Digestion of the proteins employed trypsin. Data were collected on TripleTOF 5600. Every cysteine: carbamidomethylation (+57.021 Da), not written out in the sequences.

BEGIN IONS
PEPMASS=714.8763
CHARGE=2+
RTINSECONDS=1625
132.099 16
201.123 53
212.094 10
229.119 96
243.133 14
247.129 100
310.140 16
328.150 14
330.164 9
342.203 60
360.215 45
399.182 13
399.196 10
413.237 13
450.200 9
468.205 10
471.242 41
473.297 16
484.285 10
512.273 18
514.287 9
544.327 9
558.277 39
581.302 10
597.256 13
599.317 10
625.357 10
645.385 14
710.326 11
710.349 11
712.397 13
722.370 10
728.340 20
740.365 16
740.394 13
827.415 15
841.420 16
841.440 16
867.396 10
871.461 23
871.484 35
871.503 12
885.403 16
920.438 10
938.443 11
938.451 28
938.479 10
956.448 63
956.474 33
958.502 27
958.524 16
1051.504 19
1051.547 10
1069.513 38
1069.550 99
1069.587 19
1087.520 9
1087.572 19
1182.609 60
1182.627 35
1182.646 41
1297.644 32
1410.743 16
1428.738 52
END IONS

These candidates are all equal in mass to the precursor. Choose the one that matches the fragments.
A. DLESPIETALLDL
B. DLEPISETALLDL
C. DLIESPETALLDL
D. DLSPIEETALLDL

DLIESPETALLDL, candidate C.

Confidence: 99%
Fragment annotation: 132.099: y1 +L; 247.129: y2 +D; 360.215: y3 +L; 473.297: y4 +L; 544.327: y5 +A; 645.385: y6 +T; 871.484: y8 +PE; 958.502: y9 +S; 1087.572: y10 +E; 229.119: b2 +DL; 342.203: b3 +I; 471.242: b4 +E; 558.277: b5 +S; 885.403: b8 +PET; 956.448: b9 +A; 1069.550: b10 +L; 1182.627: b11 +L; 1297.644: b12 +D; 867.396: b8-H2O; 938.443: b9-H2O; 1051.547: b10-H2O; 201.123: a2; 1428.738: precursor; 243.133: internal-IE; 310.140: internal-PET-H2O; 328.150: internal-PET; 330.164: internal-IES; 413.237: internal-ALLD; 512.273: internal-PETAL; 625.357: internal-PETALL